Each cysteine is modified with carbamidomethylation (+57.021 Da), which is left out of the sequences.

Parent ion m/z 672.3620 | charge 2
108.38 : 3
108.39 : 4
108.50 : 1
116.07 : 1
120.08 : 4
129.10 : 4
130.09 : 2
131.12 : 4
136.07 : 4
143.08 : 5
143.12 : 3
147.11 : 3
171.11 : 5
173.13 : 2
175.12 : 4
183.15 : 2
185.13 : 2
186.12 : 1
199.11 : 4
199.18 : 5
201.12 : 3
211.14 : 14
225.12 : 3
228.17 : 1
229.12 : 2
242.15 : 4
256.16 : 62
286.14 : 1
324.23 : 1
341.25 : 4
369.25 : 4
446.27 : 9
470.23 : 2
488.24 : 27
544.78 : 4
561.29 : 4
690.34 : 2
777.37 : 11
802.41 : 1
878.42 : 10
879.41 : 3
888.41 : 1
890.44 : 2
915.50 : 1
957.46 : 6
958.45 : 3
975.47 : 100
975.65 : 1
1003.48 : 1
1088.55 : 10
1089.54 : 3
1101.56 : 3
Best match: AAILPTSEDSLAR [secure, 99%]
Matched intensity: 82%
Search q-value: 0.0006
From protein: NPC1 protein (npcA, Q9TVK6)
Species: Dictyostelium discoideum
Peak assignments: y(1)+ 175.12, y(4)+ 446.27, y(5)+ 561.29, y(6)+ 690.34, y(7)+ 777.37, y(8)+ 878.42, y(9)+ 975.47, y(9)++ 488.24, y(10)+ 1088.55, y(10)++ 544.78, b(2)+ 143.08, b(3)+ 256.16, b(4)+ 369.25, y(9)-H2O+ 957.46, y(9)-NH3+ 958.45, a(3)+ 228.17, a(4)+ 341.25, internal PT-CO 171.11, internal SL-CO 173.13, internal LP-CO 183.15, internal AI 185.13, internal PT 199.11, internal SL 201.12, internal LP 211.14, internal PTS 286.14, internal ILP 324.23

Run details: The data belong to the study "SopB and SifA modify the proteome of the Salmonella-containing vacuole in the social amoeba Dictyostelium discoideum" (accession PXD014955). The study covers Dictyostelium discoideum and Salmonella enterica subsp. enterica serovar Typhimurium str. 14028S. Experimental condition: fraction: gel slice 2. The proteins underwent trypsin digestion. The fragmentation method was HCD, and the measurements were made on Q Exactive.